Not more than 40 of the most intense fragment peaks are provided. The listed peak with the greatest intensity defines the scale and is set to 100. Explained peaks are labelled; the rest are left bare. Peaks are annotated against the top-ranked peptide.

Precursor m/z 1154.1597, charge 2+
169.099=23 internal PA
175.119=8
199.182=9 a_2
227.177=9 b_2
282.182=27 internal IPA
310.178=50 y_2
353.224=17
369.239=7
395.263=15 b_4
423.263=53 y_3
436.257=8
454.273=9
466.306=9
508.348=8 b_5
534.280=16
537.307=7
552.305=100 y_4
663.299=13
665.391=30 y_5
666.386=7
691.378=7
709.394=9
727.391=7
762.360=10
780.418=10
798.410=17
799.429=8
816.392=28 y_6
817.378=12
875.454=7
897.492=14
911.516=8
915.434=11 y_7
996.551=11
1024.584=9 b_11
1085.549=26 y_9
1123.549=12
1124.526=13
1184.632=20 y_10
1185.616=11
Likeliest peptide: IIPAIATTTAAVVGLVC[Trioxidation]LELYK
Confidence in the match: probable
Lower-ranked matches: n/a
Mods: trioxidation on C17
Monoisotopic mass: 2306.2807 Da
Error: +10.5 ppm
Intensity explained: 62%
Bond coverage: 12 of 21
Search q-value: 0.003
From protein: Ubiquitin-like modifier-activating enzyme 1 (UBA1, P22314)
Position in protein: 890-911

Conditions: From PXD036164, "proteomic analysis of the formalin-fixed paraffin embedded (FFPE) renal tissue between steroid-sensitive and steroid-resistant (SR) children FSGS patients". Species sampled: Homo sapiens. Experimental condition: material: kidney biopsy, formalin-fixed paraffin-embedded; clinical group: focal segmental glomerulosclerosis (children). The sample was digested using trypsin. For these measurements the instrument was Q Exactive HF and fragmentation was done by HCD.